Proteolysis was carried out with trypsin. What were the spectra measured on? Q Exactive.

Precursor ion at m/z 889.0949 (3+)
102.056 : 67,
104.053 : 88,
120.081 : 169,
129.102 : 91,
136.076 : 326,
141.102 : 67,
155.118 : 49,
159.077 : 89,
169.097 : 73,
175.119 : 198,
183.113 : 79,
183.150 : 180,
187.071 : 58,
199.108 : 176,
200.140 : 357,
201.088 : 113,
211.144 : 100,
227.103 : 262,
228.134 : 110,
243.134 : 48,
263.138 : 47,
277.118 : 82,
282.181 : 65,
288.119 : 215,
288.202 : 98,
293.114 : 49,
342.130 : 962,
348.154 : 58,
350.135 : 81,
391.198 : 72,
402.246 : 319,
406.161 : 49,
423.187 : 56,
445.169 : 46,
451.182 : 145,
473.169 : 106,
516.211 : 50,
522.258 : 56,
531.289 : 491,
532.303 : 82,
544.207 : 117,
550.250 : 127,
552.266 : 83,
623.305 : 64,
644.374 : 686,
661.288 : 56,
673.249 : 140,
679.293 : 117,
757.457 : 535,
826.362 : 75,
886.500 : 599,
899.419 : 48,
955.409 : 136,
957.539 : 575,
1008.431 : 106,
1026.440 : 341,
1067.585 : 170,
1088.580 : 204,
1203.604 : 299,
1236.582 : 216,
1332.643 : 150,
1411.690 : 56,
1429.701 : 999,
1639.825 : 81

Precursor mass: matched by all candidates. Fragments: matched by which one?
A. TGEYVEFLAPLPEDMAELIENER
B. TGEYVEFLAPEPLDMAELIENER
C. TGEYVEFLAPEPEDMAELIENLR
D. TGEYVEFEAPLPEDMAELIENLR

TGEYVEFEAPLPEDMAELIENLR (D). Matched b and y ions stand at 7 for A, 10 for B, 19 for C and 22 for D.

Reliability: confident, 99%
Peak assignments:
102.06: Imm-E
104.05: Imm-M
120.08: Imm-F
136.08: Imm-Y
141.10: AP-28 internal
159.08: b2
169.10: AP internal
175.12: y1
183.15: PL-28 internal
187.07: GE internal
199.11: PE-28 internal
200.14: NL-28 internal
201.09: EA internal
211.14: PL internal
227.10: PE internal
228.13: NL internal
243.13: EL internal
263.14: YV internal
277.12: EF internal
282.18: APL internal
288.12: b3
288.20: y2
293.11: EY internal
342.13: PED internal
348.15: FEA internal
350.14: GEY internal
402.25: y3
406.16: EFE internal
423.19: a4
451.18: b4
473.17: PEDM internal
522.26: a5
531.29: y4
544.21: PEDMA internal
550.25: b5
552.27: PLPED internal
644.37: y5
661.29: b6-18
673.25: PEDMAE internal
679.29: b6
757.46: y6
826.36: b7
886.50: y7
955.41: b8
957.54: y8
1008.43: b9-18
1026.44: b9
1088.58: y9
1203.60: y10
1236.58: b11
1332.64: y11
1411.69: y12-18
1429.70: y12
1639.83: y14